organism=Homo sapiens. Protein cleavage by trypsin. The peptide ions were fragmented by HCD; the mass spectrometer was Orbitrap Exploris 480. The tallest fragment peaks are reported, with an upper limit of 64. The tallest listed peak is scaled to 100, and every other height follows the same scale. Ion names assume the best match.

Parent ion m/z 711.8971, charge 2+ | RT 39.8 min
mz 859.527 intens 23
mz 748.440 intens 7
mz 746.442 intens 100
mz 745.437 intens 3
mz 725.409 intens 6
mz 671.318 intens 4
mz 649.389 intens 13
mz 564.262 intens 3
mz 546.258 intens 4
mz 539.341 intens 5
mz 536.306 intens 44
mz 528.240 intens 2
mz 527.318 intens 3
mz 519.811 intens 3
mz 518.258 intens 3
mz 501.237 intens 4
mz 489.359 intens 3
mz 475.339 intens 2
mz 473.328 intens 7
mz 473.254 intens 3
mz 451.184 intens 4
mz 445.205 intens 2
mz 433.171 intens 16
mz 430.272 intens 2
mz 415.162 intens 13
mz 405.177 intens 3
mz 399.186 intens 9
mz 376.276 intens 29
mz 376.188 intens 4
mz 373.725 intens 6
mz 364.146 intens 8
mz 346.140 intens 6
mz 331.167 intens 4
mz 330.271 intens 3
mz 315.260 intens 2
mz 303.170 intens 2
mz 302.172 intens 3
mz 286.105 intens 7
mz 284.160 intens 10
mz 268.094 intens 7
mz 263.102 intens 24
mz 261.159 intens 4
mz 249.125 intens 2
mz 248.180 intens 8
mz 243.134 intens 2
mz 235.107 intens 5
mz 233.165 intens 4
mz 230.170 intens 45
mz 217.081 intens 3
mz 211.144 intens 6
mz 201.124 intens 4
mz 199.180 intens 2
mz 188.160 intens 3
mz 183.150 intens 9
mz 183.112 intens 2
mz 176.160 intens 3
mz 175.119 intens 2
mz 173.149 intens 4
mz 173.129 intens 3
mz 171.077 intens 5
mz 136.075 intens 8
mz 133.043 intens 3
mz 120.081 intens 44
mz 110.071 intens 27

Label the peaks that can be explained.
m/z 376.276: y1
m/z 536.306: y2
m/z 649.389: y3
m/z 746.442: y4
m/z 859.527: y5
m/z 430.272: y5++
m/z 263.102: b2
m/z 364.146: b3
m/z 451.184: b4
m/z 564.262: b5
m/z 346.140: b3-H2O
m/z 433.171: b4-H2O
m/z 546.258: b5-H2O
m/z 235.107: a2
m/z 173.129: int. SI-CO
m/z 183.112: int. SI-H2O
m/z 183.150: int. LP-CO
m/z 201.124: int. SI
m/z 211.144: int. LP
m/z 217.081: int. DT
m/z 284.160: int. TSI-H2O
m/z 302.172: int. TSI
m/z 120.081: imm F
m/z 133.043: imm C(cam)
m/z 230.170: cleaved tag

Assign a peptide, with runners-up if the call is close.
1. FDTSILPIC(+57.02)K(+229.16) (0.99)

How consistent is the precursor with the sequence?
Calculation gives m/z 711.8968, hence an error of +0.4 ppm.